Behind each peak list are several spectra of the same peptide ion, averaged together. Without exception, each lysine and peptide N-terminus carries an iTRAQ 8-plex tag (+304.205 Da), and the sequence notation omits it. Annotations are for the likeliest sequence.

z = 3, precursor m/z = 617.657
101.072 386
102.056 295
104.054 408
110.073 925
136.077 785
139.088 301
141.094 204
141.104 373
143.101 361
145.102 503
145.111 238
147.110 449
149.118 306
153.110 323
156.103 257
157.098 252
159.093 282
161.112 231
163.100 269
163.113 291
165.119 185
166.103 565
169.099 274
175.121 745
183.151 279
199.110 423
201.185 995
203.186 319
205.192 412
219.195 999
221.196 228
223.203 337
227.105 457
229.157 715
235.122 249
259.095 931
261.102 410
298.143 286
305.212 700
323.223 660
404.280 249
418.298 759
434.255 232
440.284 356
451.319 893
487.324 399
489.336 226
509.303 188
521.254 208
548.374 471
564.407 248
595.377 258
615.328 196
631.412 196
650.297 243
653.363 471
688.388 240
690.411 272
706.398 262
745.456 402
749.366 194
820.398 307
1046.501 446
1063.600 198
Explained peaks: y1 = 175.12; y5 = 653.36; b1 = 434.26; Q immonium = 101.07; E immonium = 102.06; M immonium = 104.05; H immonium = 110.07; Y immonium = 136.08; whole tag = 305.21
Possible sequences: {"EMSAQAYLPHMLR": "fairly confident"}
PTMs: only the fixed ones
Formula: C74[13C]7H131N22[15N]O22S2
Calculated mass: 1849.9486 Da
Explained intensity: 19%
Cleavages seen: 3 of 12
Source protein: 3-dehydroquinate synthase (aroB, P07639)
Taxon: Escherichia coli
Order not shown by the fragments: M2-L8, P9-L12

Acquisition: The material is from Escherichia coli. Method used for fragmentation: HCD.